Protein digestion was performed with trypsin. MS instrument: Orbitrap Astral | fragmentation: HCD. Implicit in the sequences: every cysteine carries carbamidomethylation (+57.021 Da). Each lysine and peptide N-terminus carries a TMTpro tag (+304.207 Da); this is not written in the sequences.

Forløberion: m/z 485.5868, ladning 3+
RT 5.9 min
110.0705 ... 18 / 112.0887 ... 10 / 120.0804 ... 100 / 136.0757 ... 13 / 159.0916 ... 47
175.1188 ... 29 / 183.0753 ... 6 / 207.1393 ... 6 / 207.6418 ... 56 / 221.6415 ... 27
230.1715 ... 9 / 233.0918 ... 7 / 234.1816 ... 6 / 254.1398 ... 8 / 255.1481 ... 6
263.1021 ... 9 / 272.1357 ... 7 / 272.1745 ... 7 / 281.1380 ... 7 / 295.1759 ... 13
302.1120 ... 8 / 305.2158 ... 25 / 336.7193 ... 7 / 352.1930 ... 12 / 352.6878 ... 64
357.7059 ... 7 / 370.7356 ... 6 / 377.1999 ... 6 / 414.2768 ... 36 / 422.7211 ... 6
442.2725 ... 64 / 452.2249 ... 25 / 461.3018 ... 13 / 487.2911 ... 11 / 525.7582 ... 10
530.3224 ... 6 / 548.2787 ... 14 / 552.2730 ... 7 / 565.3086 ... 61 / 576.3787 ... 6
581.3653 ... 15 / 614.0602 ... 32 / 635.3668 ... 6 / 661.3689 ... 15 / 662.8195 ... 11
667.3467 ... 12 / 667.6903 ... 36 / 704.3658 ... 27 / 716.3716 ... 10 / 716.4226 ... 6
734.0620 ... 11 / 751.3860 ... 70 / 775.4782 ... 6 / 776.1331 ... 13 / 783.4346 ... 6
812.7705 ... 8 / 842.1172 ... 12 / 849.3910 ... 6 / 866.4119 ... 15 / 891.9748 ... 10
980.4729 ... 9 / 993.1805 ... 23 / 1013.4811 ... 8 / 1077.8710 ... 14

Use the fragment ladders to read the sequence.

Converting the precursor at m/z 485.5868 (3+) to neutral mass gives 1453.739 Da.

We read the y series from the C-terminus, starting from water plus a proton (19.018):
y1 175.1188: +156.1010 = R
y3 452.2249: +277.1061 = a gap (could be N + Y, in either order)
y4 565.3086: +113.0837 = L/I
y5 751.3860: +186.0774 = W
y6 866.4119: +115.0259 = D
y7 1013.4811: +147.0692 = F
Remainder from the last y ion to MH+: 441.26 = H with the terminal +304.21

b series, N-terminal end first, starting from the mass of a proton (1.007):
b1 442.2725: +441.2652 = H with the terminal +304.21
b3 704.3658: +262.0933 = a gap (could be D + F, or M + M, in either order)

From these steps alone: HFDWL(277.1061 Da)R. L stands for leucine or isoleucine, which have the same mass.

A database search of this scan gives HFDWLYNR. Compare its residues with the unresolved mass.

277.1061: YN, 277.106 by calculation
The whole peptide comes to 1453.743 Da, against 1453.739 measured.

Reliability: 99%
Ion assignments: 110.0705: immonium H; 120.0804: immonium F; 136.0757: immonium Y; 159.0916: immonium W; 175.1188: y_1+; 221.6415: b_1++; 263.1021: int FD; 272.1357: y_2-NH3+; 295.1759: b_2++; 302.1120: int DW; 305.2158: cleaved tag; 352.6878: b_3++; 414.2768: a_1+; 442.2725: b_1+; 452.2249: y_3+; 548.2787: y_4-NH3+; 565.3086: y_4+; 704.3658: b_3+; 751.3860: y_5+; 849.3910: y_6-NH3+; 866.4119: y_6+; 1013.4811: y_7+